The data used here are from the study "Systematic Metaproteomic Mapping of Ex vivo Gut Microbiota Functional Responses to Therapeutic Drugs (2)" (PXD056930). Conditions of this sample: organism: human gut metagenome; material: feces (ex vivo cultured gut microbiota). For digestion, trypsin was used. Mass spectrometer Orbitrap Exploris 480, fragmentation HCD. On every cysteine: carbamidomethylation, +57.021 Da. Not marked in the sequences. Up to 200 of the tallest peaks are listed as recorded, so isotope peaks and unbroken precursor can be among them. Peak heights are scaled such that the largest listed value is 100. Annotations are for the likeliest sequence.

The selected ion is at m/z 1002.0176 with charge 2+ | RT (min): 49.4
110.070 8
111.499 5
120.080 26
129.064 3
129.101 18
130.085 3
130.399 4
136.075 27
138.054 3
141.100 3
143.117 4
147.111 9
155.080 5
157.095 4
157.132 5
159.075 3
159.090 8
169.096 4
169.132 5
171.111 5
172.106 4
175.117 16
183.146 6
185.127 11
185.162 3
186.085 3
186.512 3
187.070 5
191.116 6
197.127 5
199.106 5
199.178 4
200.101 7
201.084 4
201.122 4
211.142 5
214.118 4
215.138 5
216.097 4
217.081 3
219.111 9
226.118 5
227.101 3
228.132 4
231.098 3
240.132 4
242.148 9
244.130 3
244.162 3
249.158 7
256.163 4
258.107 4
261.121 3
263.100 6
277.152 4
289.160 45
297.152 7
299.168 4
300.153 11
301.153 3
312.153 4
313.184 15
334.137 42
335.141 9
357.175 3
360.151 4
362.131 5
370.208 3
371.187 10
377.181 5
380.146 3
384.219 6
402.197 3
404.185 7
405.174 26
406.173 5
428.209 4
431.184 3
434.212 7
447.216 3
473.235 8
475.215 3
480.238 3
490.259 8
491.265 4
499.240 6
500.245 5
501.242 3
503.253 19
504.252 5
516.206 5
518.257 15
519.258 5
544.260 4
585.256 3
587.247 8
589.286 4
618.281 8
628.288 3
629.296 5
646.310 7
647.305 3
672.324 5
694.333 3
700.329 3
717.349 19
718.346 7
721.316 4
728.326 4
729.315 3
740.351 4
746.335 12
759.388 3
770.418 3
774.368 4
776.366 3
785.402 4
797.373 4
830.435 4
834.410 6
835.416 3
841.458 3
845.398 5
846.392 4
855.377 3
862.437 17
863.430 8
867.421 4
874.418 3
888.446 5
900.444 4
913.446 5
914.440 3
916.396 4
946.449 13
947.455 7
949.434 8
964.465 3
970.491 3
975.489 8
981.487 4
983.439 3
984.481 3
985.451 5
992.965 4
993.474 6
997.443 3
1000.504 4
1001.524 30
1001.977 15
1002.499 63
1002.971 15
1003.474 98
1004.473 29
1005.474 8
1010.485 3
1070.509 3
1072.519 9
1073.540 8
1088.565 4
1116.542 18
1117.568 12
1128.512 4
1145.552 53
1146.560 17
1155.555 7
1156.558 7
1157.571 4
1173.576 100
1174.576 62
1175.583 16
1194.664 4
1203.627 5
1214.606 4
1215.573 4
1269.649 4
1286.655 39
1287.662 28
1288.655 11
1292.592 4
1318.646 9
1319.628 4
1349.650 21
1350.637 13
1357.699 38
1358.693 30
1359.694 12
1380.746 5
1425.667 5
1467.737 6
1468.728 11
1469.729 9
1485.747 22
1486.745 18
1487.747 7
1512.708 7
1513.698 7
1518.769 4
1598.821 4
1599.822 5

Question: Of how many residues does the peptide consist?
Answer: 19 residues.

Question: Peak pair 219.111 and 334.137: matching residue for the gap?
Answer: The spacing of 115.026 matches aspartate (D), whose residue mass is 115.027.

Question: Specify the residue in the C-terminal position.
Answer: Arginine (R)

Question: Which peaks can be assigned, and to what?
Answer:
175.117 → y1 +R
289.160 → y2 +N
404.185 → y3 +D
503.253 → y4 +V
618.281 → y5 +D
746.335 → y6 +Q
845.398 → y7 +V
946.449 → y8 +T
1116.542 → y10 +IG
1173.576 → y11 +G
1286.655 → y12 +I
1357.699 → y13 +A
1485.747 → y14 +Q
1598.821 → y15 +L
219.111 → b2 +AF
334.137 → b3 +D
405.174 → b4 +A
518.257 → b5 +L
646.310 → b6 +Q
717.349 → b7 +A
830.435 → b8 +I
1599.822 → b16
728.326 → y6-H2O
729.315 → y6-NH3
985.451 → y9-H2O
1155.555 → y11-H2O
1467.737 → y14-H2O
1468.728 → y14-NH3
629.296 → b6-NH3
700.329 → b7-NH3
191.116 → a2
377.181 → a4
490.259 → a5
143.117 → int IG-CO
157.132 → int AL-CO
159.075 → int GT
171.111 → int IG
172.106 → int QA-CO
185.127 → int AL
187.070 → int DA
200.101 → int QA
201.122 → int TV
228.132 → int VQ
242.148 → int LQ
263.100 → int FD
300.153 → int DAL
313.184 → int ALQ
384.219 → int ALQA
428.209 → int DALQ
447.216 → int FDAL
120.080 → immonium F
335.141 → b3 M+1
406.173 → b4 M+1
491.265 → a5 M+1
504.252 → y4 M+1
519.258 → b5 M+1
947.455 → y8 M+1
1156.558 → y11-H2O M+1
1157.571 → y11-H2O M+2
1174.576 → y11 M+1
1175.583 → y11 M+2
1287.662 → y12 M+1
1288.655 → y12 M+2
1358.693 → y13 M+1
1359.694 → y13 M+2
1469.729 → y14-NH3 M+1
1486.745 → y14 M+1
1487.747 → y14 M+2

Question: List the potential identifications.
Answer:
* AFDALQAIGIGTVQDVDNR | 0.99

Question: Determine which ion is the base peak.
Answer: At m/z 1173.576: y11, corresponding to the last 11 residues (GIGTVQDVDNR), charge 1+.